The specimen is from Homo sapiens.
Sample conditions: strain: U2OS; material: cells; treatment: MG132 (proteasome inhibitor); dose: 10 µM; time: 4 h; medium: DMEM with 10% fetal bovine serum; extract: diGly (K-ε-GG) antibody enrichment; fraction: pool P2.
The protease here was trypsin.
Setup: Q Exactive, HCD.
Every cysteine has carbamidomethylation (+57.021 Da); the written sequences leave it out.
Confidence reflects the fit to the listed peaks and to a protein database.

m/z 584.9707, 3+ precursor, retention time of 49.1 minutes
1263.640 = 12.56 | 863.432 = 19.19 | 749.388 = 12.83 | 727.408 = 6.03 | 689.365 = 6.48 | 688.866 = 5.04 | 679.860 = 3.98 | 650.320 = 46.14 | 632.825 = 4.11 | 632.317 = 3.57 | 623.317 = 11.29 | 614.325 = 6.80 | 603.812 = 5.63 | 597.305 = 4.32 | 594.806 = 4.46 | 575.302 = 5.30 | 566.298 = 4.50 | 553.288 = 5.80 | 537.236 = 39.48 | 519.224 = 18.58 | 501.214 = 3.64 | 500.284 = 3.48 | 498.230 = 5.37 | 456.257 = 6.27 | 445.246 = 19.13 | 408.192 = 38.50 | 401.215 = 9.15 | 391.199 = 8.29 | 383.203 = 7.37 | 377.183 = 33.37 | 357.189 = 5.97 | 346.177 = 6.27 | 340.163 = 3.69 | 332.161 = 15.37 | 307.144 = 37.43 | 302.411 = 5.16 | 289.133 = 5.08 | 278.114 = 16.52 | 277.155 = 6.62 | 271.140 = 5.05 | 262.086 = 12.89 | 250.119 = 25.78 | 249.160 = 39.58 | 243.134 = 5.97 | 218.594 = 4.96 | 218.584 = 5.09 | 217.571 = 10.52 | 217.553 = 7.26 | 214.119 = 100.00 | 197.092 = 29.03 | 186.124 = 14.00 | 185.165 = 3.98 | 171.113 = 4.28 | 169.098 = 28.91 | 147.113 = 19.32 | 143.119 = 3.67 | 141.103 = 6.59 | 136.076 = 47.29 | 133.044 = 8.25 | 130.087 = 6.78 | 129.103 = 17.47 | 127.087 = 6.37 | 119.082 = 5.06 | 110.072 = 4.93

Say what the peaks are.
m/z 129.10: y1-18
m/z 130.09: y1-17
m/z 133.04: imm C(cam)
m/z 136.08: imm Y
m/z 143.12: internal-IG-28
m/z 147.11: y1
m/z 171.11: internal-IG
m/z 186.12: a2
m/z 197.09: b2-17
m/z 214.12: b2
m/z 243.13: internal-IE
m/z 249.16: internal-YI-28
m/z 250.12: internal-NY-28
m/z 262.09: internal-TC
m/z 277.16: internal-YI
m/z 278.11: internal-NY
m/z 289.13: y2-18
m/z 307.14: y2
m/z 357.19: internal-K[+114.0429]N
m/z 377.18: b3
m/z 383.20: internal-GTK[+114.0429]-18
m/z 391.20: internal-NYI
m/z 401.22: internal-GTK[+114.0429]
m/z 408.19: y3
m/z 456.26: internal-K[+114.0429]NV
m/z 519.22: y4-18
m/z 537.24: y4
m/z 553.29: y8^2+
m/z 594.81: y9-18^2+
m/z 603.81: y9^2+
m/z 623.32: y10-18^2+
m/z 632.32: y10^2+
m/z 650.32: y5
m/z 679.86: y11-18^2+
m/z 688.87: y11^2+
m/z 689.37: y11^2+ M+1
m/z 749.39: y6
m/z 863.43: y7
m/z 1263.64: y10

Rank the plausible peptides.
VNYIGTK[+114.0429]NVIETCK
Conf.: very strong, 99%

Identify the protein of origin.
Sterol-4-alpha-carboxylate 3-dehydrogenase, decarboxylating (NSDHL, Q15738), residues 120 to 133.

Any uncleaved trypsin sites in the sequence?
No missed cleavages.

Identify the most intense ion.
m/z 214.119 is b2: the first 2 residues (VN), charge 1+.